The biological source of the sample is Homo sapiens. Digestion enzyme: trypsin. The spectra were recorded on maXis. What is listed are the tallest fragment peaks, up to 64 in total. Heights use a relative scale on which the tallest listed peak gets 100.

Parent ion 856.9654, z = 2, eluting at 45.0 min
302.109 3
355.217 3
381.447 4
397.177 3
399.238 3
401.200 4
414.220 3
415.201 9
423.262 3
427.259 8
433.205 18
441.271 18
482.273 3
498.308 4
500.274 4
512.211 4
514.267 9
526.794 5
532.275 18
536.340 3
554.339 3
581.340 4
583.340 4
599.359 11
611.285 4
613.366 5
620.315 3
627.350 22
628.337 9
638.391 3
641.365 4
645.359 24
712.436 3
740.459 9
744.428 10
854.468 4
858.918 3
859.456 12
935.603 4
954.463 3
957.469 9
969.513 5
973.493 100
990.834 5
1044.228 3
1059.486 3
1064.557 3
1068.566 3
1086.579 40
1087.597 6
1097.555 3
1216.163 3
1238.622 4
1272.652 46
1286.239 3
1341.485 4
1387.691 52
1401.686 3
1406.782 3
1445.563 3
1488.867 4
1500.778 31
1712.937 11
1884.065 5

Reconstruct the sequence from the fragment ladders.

Precursor: m/z 856.9654; charge: 2+; neutral mass: 1711.916 Da.

For the y series, read from the C-terminus and start from water plus a proton (19.018):
y(n) 433.205: +414.187 = a gap (residues unknown)
y(n) 532.275: +99.070 = V
y(n) 645.359: +113.084 = L/I
y(n) 744.428: +99.069 = V
y(n) 859.456: +115.028 = D
y(n) 973.493: +114.037 = N
y(n) 1086.579: +113.086 = L/I
y(n) 1272.652: +186.073 = W
y(n) 1387.691: +115.039 = D
y(n) 1500.778: +113.087 = L/I
From the final y ion to the full peptide (MH+): 212.15 = a gap, perhaps L/I + V

b series, N-terminal end first, starting from the mass of a proton (1.007):
b(n) 441.271: +440.264 = a gap (residues unknown)
b(n) 627.350: +186.079 = W
b(n) 854.468: +227.118 = a gap, perhaps L/I + N, or Q + V
b(n) 969.513: +115.045 = D
b(n) 1068.566: +99.053 = V

From these steps alone: [212.15 Da]LDWLNDVLV[414.187 Da]. Any L could be I.

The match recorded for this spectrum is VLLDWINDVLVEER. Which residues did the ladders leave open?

212.15: VL, 212.152 by calculation
414.187: EER, 414.186 by calculation
The peptide's calculated mass is 1711.914 Da.

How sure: almost certain, 99%
Peaks accounted for:
m/z 973.493: y8
m/z 1387.691: y11
m/z 1272.652: y10
m/z 1086.579: y9
m/z 1500.778: y12
m/z 645.359: y5
m/z 627.350: b5
m/z 532.275: y4
m/z 441.271: b4
m/z 433.205: y3
m/z 859.456: y7
m/z 599.359: a5
m/z 744.428: y6
m/z 514.267: y4-H2O
m/z 415.201: y3-H2O
m/z 628.337: y5-NH3
m/z 427.259: internal-DVLV
m/z 969.513: b8
m/z 854.468: b7
m/z 423.262: b4-H2O
m/z 1068.566: b9